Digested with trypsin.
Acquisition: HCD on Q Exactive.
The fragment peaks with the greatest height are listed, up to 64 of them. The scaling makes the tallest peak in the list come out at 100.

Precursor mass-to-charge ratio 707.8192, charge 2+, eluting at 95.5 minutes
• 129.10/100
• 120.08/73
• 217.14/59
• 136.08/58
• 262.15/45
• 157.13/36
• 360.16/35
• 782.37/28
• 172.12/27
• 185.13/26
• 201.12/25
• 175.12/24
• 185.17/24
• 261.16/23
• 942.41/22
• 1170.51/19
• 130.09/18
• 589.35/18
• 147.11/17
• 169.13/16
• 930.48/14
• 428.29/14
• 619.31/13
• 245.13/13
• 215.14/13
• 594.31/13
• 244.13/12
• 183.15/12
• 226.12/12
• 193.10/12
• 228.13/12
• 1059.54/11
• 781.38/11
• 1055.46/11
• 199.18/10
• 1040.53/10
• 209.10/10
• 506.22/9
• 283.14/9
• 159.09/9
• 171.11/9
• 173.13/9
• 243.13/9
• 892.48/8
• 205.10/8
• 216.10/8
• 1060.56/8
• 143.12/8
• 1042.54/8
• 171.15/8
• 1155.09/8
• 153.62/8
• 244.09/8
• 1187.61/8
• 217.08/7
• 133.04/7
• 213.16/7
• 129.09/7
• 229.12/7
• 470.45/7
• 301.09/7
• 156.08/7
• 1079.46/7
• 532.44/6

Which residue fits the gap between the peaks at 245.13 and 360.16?
It works out to 115.03, which fits aspartate (D) (residue mass 115.03).

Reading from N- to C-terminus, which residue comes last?
Arginine, symbol R.

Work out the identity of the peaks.
immonium C(cam) 133.04, immonium Y 136.08, y1 175.12, a2 217.14, b2 245.13, y2 262.15, b3 360.16, y4 506.22, y5 619.31, y6 782.37, y7 942.41, y8 1055.46, y9 1170.51

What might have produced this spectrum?
MLDLC(cam)YLEDSR (high, 99%)